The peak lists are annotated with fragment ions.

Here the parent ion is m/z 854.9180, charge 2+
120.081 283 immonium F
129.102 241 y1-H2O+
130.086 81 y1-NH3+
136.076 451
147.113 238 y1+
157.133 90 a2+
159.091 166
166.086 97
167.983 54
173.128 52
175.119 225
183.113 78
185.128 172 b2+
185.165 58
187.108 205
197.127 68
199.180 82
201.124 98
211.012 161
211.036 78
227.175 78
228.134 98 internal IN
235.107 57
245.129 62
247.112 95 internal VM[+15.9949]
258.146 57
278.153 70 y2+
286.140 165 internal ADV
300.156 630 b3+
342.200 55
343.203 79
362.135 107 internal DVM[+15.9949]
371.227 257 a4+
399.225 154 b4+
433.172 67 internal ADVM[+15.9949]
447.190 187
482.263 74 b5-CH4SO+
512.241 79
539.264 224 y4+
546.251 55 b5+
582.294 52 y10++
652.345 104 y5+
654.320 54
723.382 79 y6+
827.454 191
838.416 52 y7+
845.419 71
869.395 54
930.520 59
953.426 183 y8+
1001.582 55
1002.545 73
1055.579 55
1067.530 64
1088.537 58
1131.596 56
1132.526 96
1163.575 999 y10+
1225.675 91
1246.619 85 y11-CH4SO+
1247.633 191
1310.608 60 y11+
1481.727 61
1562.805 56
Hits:
1. LADVM[+15.9949]PIDDAINFMK - 99%
Modifications: oxidation on M5
Chemical formula: C75H121N17O24S2
Calculated monoisotopic mass: 1707.8212 Da
Matched intensity: 55%
Bonds covered: 11 of 14
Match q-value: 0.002
Observed mass: 1707.821 Da
Residues the ladder does not order: L1-A2, P6-I7, N12-F13

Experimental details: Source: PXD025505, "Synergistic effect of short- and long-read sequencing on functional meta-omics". Experimental condition: organism: human gut metagenome; material: feces; clinical group: healthy; extract: protein fraction from sequential DNA/RNA/protein extraction, in-gel tryptic digest. The protease here was trypsin. Note that the instrument was Q Exactive HF.